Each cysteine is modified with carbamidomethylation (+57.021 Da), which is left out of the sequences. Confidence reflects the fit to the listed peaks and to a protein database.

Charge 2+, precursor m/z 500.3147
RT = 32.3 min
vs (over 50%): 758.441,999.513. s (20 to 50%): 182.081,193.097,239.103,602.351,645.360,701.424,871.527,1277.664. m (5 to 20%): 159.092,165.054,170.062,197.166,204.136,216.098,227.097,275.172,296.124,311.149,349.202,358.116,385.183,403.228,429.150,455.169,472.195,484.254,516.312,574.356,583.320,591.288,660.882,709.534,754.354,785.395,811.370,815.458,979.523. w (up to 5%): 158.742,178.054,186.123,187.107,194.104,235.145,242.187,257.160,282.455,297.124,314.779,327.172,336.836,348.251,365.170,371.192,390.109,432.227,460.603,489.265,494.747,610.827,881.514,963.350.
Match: KLLELQAGK, 0.99
PTMs: none | Elemental formula: C45H82N12O13 | Precursor mass error: +2.4 ppm | Explained intensity: 25% | Backbone bonds with an ion: 7 of 8 | Precursor neutral mass: 998.615 Da
Assigned peaks: {"204.136": "y2", "275.172": "y3", "403.228": "y4", "516.312": "y5", "645.360": "y6", "758.441": "y7", "871.527": "y8", "242.187": "b2", "186.123": "y2-H2O", "187.107": "y2-NH3", "257.160": "y3-H2O", "371.192": "internal ELQ"}

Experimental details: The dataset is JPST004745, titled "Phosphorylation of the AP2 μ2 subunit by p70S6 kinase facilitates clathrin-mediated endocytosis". The sample was obtained from Rattus rattus. enzyme=trypsin. The peptides were measured on LTQ Orbitrap Elite.